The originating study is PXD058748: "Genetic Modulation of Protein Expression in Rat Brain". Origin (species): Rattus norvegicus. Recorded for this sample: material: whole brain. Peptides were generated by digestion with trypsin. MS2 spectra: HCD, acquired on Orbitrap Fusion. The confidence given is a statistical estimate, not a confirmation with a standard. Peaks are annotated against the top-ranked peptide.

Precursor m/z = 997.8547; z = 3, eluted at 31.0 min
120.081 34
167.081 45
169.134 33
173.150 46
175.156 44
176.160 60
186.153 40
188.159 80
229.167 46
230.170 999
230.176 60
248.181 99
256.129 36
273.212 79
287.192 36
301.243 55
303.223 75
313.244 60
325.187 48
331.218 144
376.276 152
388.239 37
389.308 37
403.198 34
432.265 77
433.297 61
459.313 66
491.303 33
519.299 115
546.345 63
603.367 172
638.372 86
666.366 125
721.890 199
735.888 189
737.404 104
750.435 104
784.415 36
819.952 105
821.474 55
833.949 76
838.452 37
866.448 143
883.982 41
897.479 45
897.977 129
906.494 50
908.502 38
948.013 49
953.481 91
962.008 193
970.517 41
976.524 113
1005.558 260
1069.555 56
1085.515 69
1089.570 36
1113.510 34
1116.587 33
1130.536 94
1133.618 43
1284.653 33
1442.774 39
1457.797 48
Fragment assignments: 120.081 (imm. F); 230.170 (whole tag); 256.129 (PSA internal); 303.223 (a1); 325.187 (PVQ internal); 331.218 (b1); 376.276 (y1); 403.198 (PSAF internal); 432.265 (b2); 459.313 (y2-CH4SO); 491.303 (a3); 519.299 (b3); 546.345 (y3-CH4SO); 603.367 (y4-CH4SO); 638.372 (a4); 666.366 (b4); 735.888 (b9²⁺); 737.404 (b5); 750.435 (y5-CH4SO); 784.415 (b10²⁺); 821.474 (y6-CH4SO); 833.949 (b11²⁺); 838.452 (a6); 866.448 (b6); 897.977 (b12²⁺); 908.502 (y7-CH4SO); 953.481 (b7); 962.008 (b13²⁺); 976.524 (prec-CH4SO³⁺); 1005.558 (y8-CH4SO); 1069.555 (y8); 1085.515 (a8); 1089.570 (b16²⁺); 1113.510 (b8); 1133.618 (y9-CH4SO); 1457.797 (y12-CH4SO)
Sequence: [+229.1629]-TTSFAESC[+57.0215]K[+229.1629]PVQQPSAFGSM[+15.9949]K[+229.1629]
Est. probability: 99%
PTMs: a TMT 6/10/11-plex tag on the N-terminus, carbamidomethylation on C8, a TMT 6/10/11-plex tag on K9, oxidation on M20 and a TMT 6/10/11-plex tag on K21
Calculated mass: 2990.5450 Da
Precursor error: -0.9 ppm
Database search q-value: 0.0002
Measured neutral mass: 2990.542 Da
Order not fixed by the main ion series: P14-A16, F17-M20